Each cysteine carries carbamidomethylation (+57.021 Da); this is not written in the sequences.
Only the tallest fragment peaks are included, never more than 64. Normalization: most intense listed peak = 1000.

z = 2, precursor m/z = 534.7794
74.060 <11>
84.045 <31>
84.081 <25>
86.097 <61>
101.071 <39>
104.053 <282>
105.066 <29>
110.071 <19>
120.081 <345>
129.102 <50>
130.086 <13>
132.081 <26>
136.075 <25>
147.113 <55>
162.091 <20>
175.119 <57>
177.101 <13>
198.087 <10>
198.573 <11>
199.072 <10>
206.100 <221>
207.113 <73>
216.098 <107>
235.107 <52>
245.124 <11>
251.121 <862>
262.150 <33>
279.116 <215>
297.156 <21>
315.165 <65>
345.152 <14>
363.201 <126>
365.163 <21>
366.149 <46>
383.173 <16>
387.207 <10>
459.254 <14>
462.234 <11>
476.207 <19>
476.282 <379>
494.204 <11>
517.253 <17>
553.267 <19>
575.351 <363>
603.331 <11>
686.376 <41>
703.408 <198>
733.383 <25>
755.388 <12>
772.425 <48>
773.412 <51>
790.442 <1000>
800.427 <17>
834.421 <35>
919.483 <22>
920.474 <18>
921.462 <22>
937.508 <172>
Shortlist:
1) MFSQVITSR (confidence 0.99)
Mods: none
Elemental formula: C46H77N13O14S
Calculated mass: 1067.5434 Da
Error: +0.8 ppm
Bond coverage: 8 of 8
Measured neutral mass: 1067.544 Da
Residues whose order the peaks leave open: none
Identified fragments:
  175.119 y1
  262.150 y2
  363.201 y3
  476.282 y4
  575.351 y5
  703.408 y6
  790.442 y7
  937.508 y8
  279.116 b2
  366.149 b3
  494.204 b4
  245.124 y2-NH3
  459.254 y4-NH3
  686.376 y6-NH3
  772.425 y7-H2O
  773.412 y7-NH3
  387.207 y7-NH3++
  920.474 y8-NH3
  251.121 a2
  198.087 int. SQ-H2O
  207.113 int. FS-CO
  216.098 int. SQ
  235.107 int. FS
  297.156 int. SQV-H2O
  315.165 int. SQV
  462.234 int. FSQV
  74.060 immonium T
  84.045 immonium Q-NH3
  86.097 immonium L/I
  101.071 immonium Q
  104.053 immonium M
  120.081 immonium F

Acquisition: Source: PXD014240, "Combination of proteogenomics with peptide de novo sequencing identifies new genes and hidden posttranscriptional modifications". The sample was sourced from Sordaria macrospora. Sample conditions: strain: R19027 (wild type); genotype: wild type; genome: PRJNA391581; material: mycelium; time: 7 days; medium: BMM liquid medium; method: trypsin digestion, pH 8. The digesting enzyme was trypsin.